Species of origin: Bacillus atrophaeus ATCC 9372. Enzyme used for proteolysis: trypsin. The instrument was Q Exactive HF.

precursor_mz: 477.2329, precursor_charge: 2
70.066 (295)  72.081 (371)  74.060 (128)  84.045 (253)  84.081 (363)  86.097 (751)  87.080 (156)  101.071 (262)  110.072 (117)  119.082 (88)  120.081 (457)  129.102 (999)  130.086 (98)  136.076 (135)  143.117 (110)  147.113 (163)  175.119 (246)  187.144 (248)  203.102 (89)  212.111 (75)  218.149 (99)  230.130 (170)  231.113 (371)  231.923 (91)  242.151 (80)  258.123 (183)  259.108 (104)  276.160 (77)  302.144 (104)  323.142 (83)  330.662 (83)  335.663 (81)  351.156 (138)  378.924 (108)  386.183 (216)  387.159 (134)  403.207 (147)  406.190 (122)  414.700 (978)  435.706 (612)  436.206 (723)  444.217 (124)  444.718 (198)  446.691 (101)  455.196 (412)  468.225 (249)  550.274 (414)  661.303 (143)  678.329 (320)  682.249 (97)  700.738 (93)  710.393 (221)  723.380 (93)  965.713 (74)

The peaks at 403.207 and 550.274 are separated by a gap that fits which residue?
A residue mass of 147.068, that of phenylalanine (F), matches the observed gap of 147.067.

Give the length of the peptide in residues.
A total of 7 residues.

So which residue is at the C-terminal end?
Arginine, R.

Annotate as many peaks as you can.
175.119 (y1+), 403.207 (y3+), 550.274 (y4+), 678.329 (y5+), 661.303 (y5-NH3+), 258.123 (b2-H2O+), 259.108 (b2-NH3+), 386.183 (b3-H2O+), 387.159 (b3-NH3+), 101.071 (a1+), 468.225 (precursor-H2O++), 84.045 (immonium Q-NH3), 120.081 (immonium F)

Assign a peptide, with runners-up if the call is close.
  QFQFNNR (confidence 95%)